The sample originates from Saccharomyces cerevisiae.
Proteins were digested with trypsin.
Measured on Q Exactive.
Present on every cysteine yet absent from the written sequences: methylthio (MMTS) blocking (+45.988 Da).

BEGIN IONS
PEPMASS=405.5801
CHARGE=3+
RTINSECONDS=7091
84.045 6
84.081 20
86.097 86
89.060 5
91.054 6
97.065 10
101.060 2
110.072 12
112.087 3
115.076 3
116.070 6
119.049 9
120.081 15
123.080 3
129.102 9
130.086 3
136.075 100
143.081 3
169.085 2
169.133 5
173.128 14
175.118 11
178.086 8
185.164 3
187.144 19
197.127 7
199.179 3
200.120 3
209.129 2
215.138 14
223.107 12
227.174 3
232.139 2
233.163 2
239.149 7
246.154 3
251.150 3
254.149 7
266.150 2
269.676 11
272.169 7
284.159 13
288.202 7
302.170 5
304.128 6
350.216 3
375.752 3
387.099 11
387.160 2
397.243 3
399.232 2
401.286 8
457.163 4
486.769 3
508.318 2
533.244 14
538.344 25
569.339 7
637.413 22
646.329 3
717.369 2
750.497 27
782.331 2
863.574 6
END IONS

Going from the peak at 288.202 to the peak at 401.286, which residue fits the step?
Observed difference: 113.084. Matching residue: leucine or isoleucine (L/I). Residue mass: 113.084.

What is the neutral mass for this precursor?
1213.718 Da, found by subtracting 1.00728 from the m/z and multiplying the difference by 3.

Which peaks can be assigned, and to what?
86.097 is immonium L/I, 110.072 is immonium H, 112.087 is immonium R-NH3, 136.075 is immonium Y, 175.118 is y(1), 187.144 is internal-TI-CO, 197.127 is internal-TI-H2O, 199.179 is internal-IL-CO, 215.138 is internal-TI, 223.107 is a(2), 227.174 is internal-IL, 251.150 is internal-HI, 269.676 is y(4)²⁺, 284.159 is internal-STI-H2O, 288.202 is y(2), 302.170 is internal-STI, 350.216 is internal-LVH, 375.752 is y(6)²⁺, 401.286 is y(3), 538.344 is y(4), 637.413 is y(5), 750.497 is y(6), 863.574 is y(7)

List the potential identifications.
YSTILVHILR
Conf.: confident

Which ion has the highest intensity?
The ion at m/z 136.075 is immonium Y, corresponding to the immonium ion of tyrosine.